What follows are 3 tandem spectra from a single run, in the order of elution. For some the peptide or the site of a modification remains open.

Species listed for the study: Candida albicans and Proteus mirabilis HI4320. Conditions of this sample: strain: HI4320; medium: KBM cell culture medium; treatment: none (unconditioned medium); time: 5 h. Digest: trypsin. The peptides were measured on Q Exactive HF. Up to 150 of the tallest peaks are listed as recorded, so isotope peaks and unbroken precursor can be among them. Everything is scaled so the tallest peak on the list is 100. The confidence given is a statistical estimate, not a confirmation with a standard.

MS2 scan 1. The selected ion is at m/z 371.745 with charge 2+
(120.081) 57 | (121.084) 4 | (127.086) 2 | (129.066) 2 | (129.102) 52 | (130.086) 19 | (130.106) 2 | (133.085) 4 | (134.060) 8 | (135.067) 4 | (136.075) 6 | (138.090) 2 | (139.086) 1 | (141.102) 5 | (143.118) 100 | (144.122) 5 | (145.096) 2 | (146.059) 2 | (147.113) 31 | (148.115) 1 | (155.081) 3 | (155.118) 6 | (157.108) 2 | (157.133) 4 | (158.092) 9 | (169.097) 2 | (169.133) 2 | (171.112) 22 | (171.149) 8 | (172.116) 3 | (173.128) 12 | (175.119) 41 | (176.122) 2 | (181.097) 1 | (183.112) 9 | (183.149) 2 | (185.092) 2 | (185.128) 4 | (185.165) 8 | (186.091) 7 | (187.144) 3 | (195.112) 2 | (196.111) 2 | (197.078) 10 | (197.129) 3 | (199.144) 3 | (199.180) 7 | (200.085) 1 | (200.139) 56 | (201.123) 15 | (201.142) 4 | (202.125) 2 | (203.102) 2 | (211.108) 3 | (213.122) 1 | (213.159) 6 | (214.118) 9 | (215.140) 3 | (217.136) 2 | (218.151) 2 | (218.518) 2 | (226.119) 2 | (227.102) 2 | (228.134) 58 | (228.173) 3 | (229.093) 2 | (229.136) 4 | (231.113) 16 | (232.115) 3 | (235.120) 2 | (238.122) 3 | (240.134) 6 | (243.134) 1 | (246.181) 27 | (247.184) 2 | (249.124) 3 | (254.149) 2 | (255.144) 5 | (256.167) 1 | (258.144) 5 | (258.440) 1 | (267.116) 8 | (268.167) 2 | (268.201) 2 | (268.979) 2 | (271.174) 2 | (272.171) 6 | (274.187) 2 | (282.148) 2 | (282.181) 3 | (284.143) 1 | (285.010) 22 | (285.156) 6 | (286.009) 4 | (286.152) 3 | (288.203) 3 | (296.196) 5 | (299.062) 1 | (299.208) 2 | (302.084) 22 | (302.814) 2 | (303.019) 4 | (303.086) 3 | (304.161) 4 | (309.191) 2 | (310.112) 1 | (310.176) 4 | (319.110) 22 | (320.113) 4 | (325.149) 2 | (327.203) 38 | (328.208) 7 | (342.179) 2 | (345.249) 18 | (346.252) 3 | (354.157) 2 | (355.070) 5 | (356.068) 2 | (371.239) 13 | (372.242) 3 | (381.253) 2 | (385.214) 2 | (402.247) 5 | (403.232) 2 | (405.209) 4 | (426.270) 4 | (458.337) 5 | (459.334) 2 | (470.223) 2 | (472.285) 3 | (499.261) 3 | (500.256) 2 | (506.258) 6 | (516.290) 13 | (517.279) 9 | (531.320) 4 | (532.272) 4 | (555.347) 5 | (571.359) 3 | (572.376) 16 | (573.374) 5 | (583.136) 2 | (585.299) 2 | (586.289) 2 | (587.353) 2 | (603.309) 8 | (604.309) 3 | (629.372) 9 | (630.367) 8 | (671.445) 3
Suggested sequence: AVNIVVK
ID confidence: fairly confident, 90%
Annotated peaks:
147.113	y1
246.181	y2
345.249	y3
458.337	y4
572.376	y5
671.445	y6
171.112	b2
285.156	b3
129.102	y1-H2O
130.086	y1-NH3
228.173	y2-H2O
555.347	y5-NH3
143.118	a2
327.203	internal-VNI
426.270	internal-VNIV
130.106	y1-H2O M+1
144.122	a2 M+1
148.115	y1 M+1
172.116	b2 M+1
247.184	y2 M+1
328.208	internal-VNI M+1
346.252	y3 M+1
573.374	y5 M+1

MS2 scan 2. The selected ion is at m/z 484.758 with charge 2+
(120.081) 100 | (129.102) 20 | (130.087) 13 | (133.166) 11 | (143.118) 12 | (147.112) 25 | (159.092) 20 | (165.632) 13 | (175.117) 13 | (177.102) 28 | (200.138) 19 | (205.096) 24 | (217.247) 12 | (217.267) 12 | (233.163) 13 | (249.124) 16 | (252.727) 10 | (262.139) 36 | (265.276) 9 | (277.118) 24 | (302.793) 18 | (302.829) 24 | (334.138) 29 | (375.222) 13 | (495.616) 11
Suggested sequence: unidentified

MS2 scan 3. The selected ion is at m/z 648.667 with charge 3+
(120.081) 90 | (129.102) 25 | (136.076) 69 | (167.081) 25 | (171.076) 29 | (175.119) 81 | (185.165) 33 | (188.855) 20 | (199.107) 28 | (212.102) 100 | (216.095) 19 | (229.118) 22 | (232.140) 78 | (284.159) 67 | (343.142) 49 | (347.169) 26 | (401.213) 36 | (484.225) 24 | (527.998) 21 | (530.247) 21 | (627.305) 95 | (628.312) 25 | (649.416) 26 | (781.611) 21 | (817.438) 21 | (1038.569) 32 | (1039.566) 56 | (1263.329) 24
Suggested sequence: no peptide assigned